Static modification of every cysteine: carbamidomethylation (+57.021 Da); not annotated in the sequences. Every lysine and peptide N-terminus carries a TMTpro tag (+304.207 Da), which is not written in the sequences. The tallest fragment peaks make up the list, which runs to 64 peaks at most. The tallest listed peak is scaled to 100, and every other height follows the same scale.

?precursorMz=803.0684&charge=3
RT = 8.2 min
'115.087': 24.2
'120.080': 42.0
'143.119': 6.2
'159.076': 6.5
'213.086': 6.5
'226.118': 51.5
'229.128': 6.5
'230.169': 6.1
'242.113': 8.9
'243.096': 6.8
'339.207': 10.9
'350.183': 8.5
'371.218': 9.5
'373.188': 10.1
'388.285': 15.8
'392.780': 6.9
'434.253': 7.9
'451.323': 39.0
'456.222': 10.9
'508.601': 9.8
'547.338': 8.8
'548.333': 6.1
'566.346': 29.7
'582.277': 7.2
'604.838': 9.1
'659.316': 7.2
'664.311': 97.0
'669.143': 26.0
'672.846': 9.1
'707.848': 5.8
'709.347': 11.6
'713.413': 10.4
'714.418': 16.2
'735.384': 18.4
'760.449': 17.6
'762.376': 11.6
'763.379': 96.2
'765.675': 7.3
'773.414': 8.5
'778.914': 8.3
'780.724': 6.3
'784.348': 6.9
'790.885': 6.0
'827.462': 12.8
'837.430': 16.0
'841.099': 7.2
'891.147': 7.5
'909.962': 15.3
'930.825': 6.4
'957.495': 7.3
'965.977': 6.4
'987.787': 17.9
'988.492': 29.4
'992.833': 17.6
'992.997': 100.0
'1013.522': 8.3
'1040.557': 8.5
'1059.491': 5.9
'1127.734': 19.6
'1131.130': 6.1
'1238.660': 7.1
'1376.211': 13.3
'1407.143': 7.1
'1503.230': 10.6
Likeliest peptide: EDDVPQFTSAGENFDK (0.99)
PTMs: only the fixed ones
Elemental formula: C93[13C]14H161N21[15N]4O37
Matched intensity: 39%
Backbone bonds with an ion: 9 of 15
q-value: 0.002
Protein: Cytosol aminopeptidase (LAP3, P28838)
Position in protein: 46-61
Organism: Homo sapiens
Order taken from the database: P5-Q6, F7-A10, G11-E12
Ions assigned: 451.323 -> y1, 566.346 -> y2, 713.413 -> y3, 827.462 -> y4, 1013.522 -> y6, 434.253 -> b1, 664.311 -> b3, 763.379 -> b4, 988.492 -> b6, 548.333 -> y2-H2O, 735.384 -> a4, 373.188 -> internal PQF, 120.080 -> F immonium

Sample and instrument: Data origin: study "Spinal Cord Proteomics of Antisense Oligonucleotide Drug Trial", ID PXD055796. Sample from Homo sapiens. Conditions of this sample: run type: fraction series; material: spinal cord tissue; extract: high-pH reversed-phase peptide fraction; fraction: 43. Proteins were subjected to digestion with trypsin. Recorded with HCD fragmentation (instrument: Orbitrap Astral).